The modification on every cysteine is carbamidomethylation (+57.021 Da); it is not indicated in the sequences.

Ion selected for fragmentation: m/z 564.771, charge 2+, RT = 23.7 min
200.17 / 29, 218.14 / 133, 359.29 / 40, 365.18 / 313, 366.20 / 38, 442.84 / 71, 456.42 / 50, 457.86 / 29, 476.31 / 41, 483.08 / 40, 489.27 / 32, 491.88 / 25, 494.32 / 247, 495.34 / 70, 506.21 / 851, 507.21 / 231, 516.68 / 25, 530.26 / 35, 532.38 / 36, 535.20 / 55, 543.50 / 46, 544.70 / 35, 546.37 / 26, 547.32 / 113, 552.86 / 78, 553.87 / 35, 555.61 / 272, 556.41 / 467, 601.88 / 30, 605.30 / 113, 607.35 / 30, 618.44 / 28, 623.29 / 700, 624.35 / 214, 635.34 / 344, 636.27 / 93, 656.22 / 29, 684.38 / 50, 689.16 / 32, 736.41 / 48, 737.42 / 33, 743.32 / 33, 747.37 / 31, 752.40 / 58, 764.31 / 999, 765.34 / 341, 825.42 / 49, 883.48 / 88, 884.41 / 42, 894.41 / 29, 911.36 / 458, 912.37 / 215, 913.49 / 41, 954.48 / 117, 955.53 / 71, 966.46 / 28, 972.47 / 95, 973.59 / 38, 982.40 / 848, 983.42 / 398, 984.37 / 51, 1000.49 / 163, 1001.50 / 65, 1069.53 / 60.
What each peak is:
- 200.17: y2-H2O
- 218.14: y2
- 365.18: y3
- 366.20: y3 M+1
- 476.31: y4-H2O
- 489.27: b4-NH3
- 494.32: y4
- 495.34: y4 M+1
- 506.21: b4
- 507.21: b4 M+1
- 555.61: parent-H2O²⁺
- 605.30: y5-H2O
- 623.29: y5
- 624.35: y5 M+1
- 635.34: b5
- 636.27: b5 M+1
- 747.37: b6-NH3
- 764.31: b6
- 765.34: b6 M+1
- 825.42: y7
- 883.48: a7
- 894.41: b7-NH3
- 911.36: b7
- 912.37: b7 M+1
- 954.48: y8-H2O or a8
- 972.47: y8
- 973.59: y8 M+1
- 982.40: b8
- 983.42: b8 M+1
Potential peptides:
- RFSDEEFAK: very high, 99%
Mods: none
Calculated monoisotopic mass: 1127.5247 Da
Matched intensity: 78%
Bonds covered: 7 of 8
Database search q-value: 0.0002
Protein: Cholesterol oxidase (choD, P9WMV9)
Position in protein: 38-46
Species: Mycobacterium tuberculosis
Neutral mass: 1127.527 Da

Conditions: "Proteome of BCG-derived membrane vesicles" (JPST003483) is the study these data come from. The biological source of the sample is Mycobacterium tuberculosis variant bovis BCG. Experimental condition: strain: BCG; material: membrane vesicles; extract: SDS-PAGE in-gel tryptic digest. Digested with trypsin. Instrument of acquisition: LTQ Orbitrap Velos Pro. Fragment tolerance: 0.5 m/z.